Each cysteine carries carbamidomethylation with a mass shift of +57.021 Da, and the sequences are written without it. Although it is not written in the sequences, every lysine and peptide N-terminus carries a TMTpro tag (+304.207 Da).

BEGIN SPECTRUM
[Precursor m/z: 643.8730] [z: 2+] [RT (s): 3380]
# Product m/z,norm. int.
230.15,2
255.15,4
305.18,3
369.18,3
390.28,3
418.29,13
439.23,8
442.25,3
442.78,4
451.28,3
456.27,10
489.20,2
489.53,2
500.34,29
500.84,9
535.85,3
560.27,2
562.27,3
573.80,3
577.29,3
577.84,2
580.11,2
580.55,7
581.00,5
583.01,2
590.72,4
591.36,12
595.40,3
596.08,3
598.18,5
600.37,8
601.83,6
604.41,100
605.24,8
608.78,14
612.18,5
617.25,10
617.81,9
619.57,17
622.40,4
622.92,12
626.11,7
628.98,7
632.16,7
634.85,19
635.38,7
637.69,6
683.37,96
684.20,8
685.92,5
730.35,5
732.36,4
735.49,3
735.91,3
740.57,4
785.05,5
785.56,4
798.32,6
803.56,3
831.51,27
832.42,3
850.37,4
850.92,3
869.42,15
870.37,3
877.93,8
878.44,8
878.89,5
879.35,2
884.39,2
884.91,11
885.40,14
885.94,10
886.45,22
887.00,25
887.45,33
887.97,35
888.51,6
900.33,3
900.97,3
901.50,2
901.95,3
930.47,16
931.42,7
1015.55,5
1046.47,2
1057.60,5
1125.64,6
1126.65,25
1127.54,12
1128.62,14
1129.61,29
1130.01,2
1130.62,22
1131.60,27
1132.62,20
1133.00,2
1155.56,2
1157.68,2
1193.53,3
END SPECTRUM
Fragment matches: 255.15 [y2-NH3+], 390.28 [a1+], 418.29 [b1+], 439.23 [y4-NH3+], 456.27 [y4+], 595.40 [y6-NH3+], 604.41 [b3+], 605.24 [b3+ iso1], 634.85 [p-H2O++], 683.37 [y7+], 684.20 [y7+ iso1], 732.36 [b5+], 798.32 [y8+], 831.51 [b6+], 832.42 [b6+ iso1], 869.42 [y9+], 870.37 [y9+ iso1], 1015.55 [b8+]
Candidates:
1) LADAGVPSPR, almost certain
Mods: only the fixed ones | Elemental formula: C50[13C]7H96N14[15N]2O17 | Calculated monoisotopic mass: 1285.7315 Da | Precursor error: -0.0 ppm | Explained intensity: 34% | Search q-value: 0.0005 | From protein: Release factor glutamine methyltransferase (prmC, A0ABY3WI85) | Residues: 27-36 | Organism: Streptomyces formicae | Order not fixed by the main ion series: A4-G5, P7-S8, P9-R10

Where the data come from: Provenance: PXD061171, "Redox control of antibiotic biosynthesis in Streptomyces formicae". Source species: Streptomyces formicae. Peptides were generated by digestion with trypsin. For these measurements the instrument was Orbitrap Eclipse and fragmentation was done by CID. The fragment scans are low resolution (about ±0.5 m/z).